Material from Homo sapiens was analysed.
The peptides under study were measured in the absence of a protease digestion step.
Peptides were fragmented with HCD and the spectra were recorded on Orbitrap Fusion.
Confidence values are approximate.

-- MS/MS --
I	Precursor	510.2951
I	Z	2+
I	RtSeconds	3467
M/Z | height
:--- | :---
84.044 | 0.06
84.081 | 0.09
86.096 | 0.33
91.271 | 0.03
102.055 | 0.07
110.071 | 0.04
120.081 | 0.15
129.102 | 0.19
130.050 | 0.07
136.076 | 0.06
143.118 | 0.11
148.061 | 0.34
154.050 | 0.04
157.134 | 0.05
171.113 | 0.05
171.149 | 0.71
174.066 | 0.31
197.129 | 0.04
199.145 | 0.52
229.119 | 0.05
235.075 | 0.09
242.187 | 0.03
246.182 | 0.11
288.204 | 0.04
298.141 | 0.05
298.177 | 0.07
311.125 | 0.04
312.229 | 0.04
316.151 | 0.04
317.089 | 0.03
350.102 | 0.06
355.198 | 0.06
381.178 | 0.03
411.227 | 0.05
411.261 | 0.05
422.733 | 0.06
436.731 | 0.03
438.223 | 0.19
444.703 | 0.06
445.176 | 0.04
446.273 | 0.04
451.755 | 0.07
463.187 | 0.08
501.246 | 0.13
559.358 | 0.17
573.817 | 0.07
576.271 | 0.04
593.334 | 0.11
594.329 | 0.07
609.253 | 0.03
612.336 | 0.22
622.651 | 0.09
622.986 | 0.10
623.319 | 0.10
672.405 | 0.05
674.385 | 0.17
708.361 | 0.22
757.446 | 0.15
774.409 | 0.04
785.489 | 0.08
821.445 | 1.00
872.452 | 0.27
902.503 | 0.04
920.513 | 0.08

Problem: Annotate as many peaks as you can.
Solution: 246.18 = y2 +KV; 593.33 = y5 +SM(+15.99)I; 708.36 = y6 +D; 821.45 = y7 +L; 411.23 = y7^2; 920.51 = y8 +V; 199.15 = b2 +VV; 312.23 = b3 +L; 774.41 = b7; 902.50 = b8 +K; 451.76 = b8^2; 757.45 = y7-CH4SO; 171.15 = a2; 229.12 = int LD; 235.08 = int SM(+15.99); 242.19 = int IK; 298.14 = int LDS-H2O; 316.15 = int LDS; 350.10 = int DSM(+15.99); 463.19 = int LDSM(+15.99); 84.08 = imm(K-NH3); 86.10 = imm(L/I)

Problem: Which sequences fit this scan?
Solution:
* VVLDSM(+15.99)IKV (firm)

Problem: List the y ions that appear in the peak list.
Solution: y2, y5, y6, y7 and y8.

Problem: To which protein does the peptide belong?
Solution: WD repeat domain phosphoinositide-interacting protein 3 (WDR45B, Q5MNZ6), residues 114 to 122.

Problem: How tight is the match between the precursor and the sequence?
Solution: theoretical_mz=510.2939; error=+2.3 ppm.

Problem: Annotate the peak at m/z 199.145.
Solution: The ion b2 accounts for m/z 199.145: the first 2 residues (VV), charge 1+.